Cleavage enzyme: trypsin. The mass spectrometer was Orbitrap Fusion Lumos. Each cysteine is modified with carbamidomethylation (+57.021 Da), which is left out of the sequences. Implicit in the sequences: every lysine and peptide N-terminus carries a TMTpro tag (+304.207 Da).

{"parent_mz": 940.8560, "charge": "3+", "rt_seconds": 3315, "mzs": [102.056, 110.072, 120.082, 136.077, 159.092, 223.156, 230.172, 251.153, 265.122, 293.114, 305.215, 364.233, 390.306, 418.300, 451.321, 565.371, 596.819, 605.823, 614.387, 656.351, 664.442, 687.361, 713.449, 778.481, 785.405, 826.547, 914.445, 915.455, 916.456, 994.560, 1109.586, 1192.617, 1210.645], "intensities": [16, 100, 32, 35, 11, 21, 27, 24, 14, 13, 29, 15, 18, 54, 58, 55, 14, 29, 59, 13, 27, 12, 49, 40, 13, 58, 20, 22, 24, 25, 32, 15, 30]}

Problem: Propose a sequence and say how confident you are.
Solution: IFVNTDDTYEELHLIVYK
Probability: 0.99

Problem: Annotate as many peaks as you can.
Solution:
102.056 → imm E
110.072 → imm H
120.082 → imm F
136.077 → imm Y
223.156 → int LH-28
251.153 → int LH
265.122 → int TY
293.114 → int YE
305.215 → intact tag
390.306 → a1
418.300 → b1
451.321 → y1
565.371 → b2
614.387 → y2
664.442 → b3
713.449 → y3
778.481 → b4
826.547 → y4
994.560 → b6
1109.586 → b7
1192.617 → b8-18
1210.645 → b8

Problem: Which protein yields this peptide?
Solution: Vacuolar fusion protein CCZ1 homolog (Ccz1, Q8C1Y8), residues 299 to 316.

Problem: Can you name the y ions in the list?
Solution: y1, y2, y3 and y4.